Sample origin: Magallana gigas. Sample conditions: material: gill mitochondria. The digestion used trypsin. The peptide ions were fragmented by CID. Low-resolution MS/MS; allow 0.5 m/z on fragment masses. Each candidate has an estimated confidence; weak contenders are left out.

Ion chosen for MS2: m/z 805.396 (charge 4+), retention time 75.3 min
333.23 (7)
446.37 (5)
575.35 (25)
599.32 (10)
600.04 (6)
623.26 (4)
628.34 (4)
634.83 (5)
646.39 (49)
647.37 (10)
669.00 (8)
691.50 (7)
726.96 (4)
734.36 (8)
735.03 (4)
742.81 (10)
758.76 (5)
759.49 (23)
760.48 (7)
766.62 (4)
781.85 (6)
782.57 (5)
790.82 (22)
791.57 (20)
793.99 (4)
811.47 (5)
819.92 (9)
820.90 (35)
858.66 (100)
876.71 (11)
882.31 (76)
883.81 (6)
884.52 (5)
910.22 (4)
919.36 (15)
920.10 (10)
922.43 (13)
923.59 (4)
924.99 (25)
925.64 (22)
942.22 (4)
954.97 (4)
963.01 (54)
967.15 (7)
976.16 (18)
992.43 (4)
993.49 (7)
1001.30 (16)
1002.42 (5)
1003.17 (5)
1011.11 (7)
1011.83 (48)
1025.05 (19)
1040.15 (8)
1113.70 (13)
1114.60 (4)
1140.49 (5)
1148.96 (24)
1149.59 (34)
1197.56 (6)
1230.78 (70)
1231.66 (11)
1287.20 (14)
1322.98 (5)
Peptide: VLTEAGTKEDEYMIGEAIAGM[Oxidation]AYLAELDAK (0.99)
Modified residues: oxidation on M21; Theoretical neutral mass: 3217.5410 Da; Explained intensity: 47%; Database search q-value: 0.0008; From protein: Uncharacterized protein (A0A8W8M9W7); Protein positions: 232-261; Order not fixed by the main ion series: V1-Y12, D28-K30
Assigned peaks: 1230.78 (b23²⁺), 646.39 (y6), 1011.83 (b19²⁺), 575.35 (y5), 1148.96 (b22²⁺), 759.49 (y7), 790.82 (b14²⁺), 791.57 (y15²⁺), 976.16 (b18²⁺), 919.36 (b17²⁺), 1287.20 (b24²⁺), 1113.70 (b21²⁺), 922.43 (y8), 876.71 (y17²⁺), 647.37 (y6+i), 599.32 (y11²⁺), 669.00 (b12²⁺), 734.36 (b13²⁺), 1040.15 (b20²⁺), 691.50 (y13²⁺), 993.49 (y9), 760.48 (y7+i), 333.23 (y3), 1197.56 (y11), 446.37 (y4), 634.83 (y12²⁺), 726.96 (y14²⁺), 942.22 (y18²⁺), 628.34 (y6-H2O), 923.59 (y8+i)